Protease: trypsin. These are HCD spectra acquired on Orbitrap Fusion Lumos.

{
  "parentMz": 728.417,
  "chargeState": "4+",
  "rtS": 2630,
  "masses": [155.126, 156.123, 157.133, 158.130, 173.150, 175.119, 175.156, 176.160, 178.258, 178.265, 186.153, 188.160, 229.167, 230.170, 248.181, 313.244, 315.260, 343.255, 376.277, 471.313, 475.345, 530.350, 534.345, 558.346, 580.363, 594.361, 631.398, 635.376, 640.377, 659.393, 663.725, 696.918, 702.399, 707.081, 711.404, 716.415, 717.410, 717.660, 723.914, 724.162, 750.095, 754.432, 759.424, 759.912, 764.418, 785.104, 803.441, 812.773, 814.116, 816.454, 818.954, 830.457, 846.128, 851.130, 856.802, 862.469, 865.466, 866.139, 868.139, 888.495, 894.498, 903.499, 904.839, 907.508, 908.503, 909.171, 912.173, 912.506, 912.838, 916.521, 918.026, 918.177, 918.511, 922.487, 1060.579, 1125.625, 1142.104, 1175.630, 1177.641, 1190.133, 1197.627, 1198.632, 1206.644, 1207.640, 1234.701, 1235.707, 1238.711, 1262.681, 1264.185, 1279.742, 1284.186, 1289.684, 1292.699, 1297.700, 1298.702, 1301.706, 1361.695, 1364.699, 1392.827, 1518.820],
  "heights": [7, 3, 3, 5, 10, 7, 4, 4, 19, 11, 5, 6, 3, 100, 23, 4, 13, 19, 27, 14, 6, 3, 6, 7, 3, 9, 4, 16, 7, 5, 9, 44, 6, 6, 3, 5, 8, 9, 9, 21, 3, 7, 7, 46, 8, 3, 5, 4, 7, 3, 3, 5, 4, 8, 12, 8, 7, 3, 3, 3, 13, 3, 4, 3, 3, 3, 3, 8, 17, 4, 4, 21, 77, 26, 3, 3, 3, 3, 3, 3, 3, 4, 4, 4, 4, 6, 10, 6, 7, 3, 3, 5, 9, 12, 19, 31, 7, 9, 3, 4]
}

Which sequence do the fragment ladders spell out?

The precursor is at m/z 728.417, its charge is 4+, and its neutral mass is 2909.639 Da.

Reading from the C-terminal end, the y series starts at water plus a proton (19.018):
y1 376.277: +357.259 = K(+229.16)
y2 475.345: +99.068 = V
y3 635.376: +160.031 = C(+57.02)
y4 764.418: +129.042 = E
y5 865.466: +101.048 = T
y6 922.487: +57.021 = G
y7 1279.742: +357.255 = K(+229.16)
y8 1392.827: +113.085 = L/I
Subtract the last y ion from the whole peptide (MH+): 1517.82 = a gap that this step does not resolve

Starting from a proton (1.007), the b series reads from the N-terminus:
b1 343.255: +342.248 = L/I with the terminal +229.16
b2 471.313: +128.058 = Q
b3 558.346: +87.033 = S
b4 659.393: +101.047 = T
b5 716.415: +57.022 = G
b6 830.457: +114.042 = N
b(n) 1518.820: +688.363 = a gap that this step does not resolve

From these steps alone: [TMT6plex]-LQSTGN<gap 688.363>LK[TMT6plex]GTEC[Carbamidomethyl]VK[TMT6plex]. Leu and Ile weigh the same, so both are written L.

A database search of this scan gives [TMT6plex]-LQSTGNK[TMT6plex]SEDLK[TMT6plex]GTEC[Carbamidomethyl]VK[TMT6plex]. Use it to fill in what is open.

Gap 688.363 -> K[TMT6plex]SED (688.359)
The peptide's calculated mass is 2909.630 Da.

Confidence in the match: very high, 99%
Annotated peaks:
whole tag	230.170
a1	315.260
b1	343.255
y1	376.277
b2	471.313
y2	475.345
a3	530.350
b3	558.346
b7++	594.361
a4	631.398
y3	635.376
y7++	640.377
b4	659.393
b12+++	663.725
y8++	696.918
b9++	702.399
b5	716.415
precursor-H2O++++	723.914
precursor-NH3++++	724.162
y9++	754.432
b15+++	759.424
b10++	759.912
y4	764.418
y15+++	785.104
b16+++	812.773
y16+++	814.116
b11++	816.454
y10++	818.954
b6	830.457
y17+++	856.802
y11++	862.469
y5	865.466
y6	922.487
y7	1279.742
y8	1392.827
b10	1518.820